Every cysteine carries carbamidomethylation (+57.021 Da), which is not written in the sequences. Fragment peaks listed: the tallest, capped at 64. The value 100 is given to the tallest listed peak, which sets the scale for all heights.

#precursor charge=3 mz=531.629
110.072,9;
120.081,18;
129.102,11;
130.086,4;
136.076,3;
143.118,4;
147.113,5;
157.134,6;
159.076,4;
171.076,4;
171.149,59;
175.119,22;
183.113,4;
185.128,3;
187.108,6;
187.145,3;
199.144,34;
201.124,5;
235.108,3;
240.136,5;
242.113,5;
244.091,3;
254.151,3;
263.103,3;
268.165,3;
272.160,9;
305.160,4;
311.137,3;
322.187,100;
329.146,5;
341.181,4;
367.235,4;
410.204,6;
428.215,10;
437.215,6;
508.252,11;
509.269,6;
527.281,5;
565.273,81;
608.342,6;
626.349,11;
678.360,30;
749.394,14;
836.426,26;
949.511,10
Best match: VVSTASVLSALGADFR, 99%
Molecular formula: C70H117N19O23 | Calculated monoisotopic mass: 1591.8570 Da | Intensity explained: 84% | Backbone bonds with an ion: 10 of 15 | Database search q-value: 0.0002 | Species: Myxococcus xanthus
Peak annotations: 175.119 y1+, 322.187 y2+, 437.215 y3+, 508.252 y4+, 565.273 y5+, 678.360 y6+, 749.394 y7+, 836.426 y8+, 949.511 y9+, 199.144 b2+, 305.160 y2-NH3+, 410.204 y8-NH3++, 268.165 b3-H2O+, 527.281 b6-H2O+, 626.349 b7-H2O+, 171.149 a2+, 157.134 internal AL-CO, 159.076 internal AS, 183.113 internal LS-H2O, 185.128 internal AL, 187.108 internal VS, 201.124 internal LS, 235.108 internal DF-CO, 244.091 internal GAD, 254.151 internal LSA-H2O, 263.103 internal DF, 272.160 internal LSA, 120.081 imm. F

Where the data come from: The sample was prepared from Myxococcus xanthus DK 1622. Conditions of this sample: strain: DK1622 derivative. The enzyme used for digestion was trypsin. Source instrument: Q Exactive.